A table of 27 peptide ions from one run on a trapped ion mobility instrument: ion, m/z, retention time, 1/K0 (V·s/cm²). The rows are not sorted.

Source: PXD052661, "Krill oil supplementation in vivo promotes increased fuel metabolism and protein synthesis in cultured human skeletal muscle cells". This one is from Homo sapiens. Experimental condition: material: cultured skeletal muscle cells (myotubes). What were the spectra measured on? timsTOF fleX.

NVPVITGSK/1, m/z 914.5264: 14.3 min, 1/K0 1.262
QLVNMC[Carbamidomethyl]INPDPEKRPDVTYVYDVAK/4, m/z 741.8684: 33.9 min, 1/K0 0.878
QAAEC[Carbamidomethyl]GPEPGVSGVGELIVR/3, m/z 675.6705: 33.4 min, 1/K0 0.900
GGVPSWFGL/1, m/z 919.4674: 53.6 min, 1/K0 1.252
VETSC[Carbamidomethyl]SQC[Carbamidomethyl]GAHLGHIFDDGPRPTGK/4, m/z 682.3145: 19.0 min, 1/K0 0.860
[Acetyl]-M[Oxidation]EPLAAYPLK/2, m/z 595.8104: 34.1 min, 1/K0 0.878
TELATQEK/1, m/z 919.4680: 7.2 min, 1/K0 1.261
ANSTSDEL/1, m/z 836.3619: 10.9 min, 1/K0 1.188
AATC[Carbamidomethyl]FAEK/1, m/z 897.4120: 8.6 min, 1/K0 1.254
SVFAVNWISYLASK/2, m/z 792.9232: 54.9 min, 1/K0 0.951
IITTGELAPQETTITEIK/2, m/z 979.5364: 33.1 min, 1/K0 1.074
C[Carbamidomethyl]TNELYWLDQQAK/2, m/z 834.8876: 31.6 min, 1/K0 0.973
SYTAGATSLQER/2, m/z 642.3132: 13.0 min, 1/K0 0.877
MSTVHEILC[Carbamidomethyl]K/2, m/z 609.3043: 15.6 min, 1/K0 0.870
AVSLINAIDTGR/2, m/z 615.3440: 30.7 min, 1/K0 0.857
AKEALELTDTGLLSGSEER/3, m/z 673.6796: 29.6 min, 1/K0 0.892
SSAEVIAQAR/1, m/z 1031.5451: 11.1 min, 1/K0 1.274
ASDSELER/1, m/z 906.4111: 7.3 min, 1/K0 1.263
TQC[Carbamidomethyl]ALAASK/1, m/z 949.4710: 7.7 min, 1/K0 1.274
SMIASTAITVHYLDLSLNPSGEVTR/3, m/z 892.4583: 46.3 min, 1/K0 0.920
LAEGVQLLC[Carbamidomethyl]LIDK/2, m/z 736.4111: 46.5 min, 1/K0 0.921
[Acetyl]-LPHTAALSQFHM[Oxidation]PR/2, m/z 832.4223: 31.6 min, 1/K0 0.987
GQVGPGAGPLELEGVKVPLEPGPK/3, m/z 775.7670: 37.8 min, 1/K0 0.973
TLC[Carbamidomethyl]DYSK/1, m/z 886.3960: 8.8 min, 1/K0 1.248
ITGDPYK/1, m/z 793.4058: 8.8 min, 1/K0 1.179
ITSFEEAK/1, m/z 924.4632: 11.7 min, 1/K0 1.271
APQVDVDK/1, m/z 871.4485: 9.3 min, 1/K0 1.228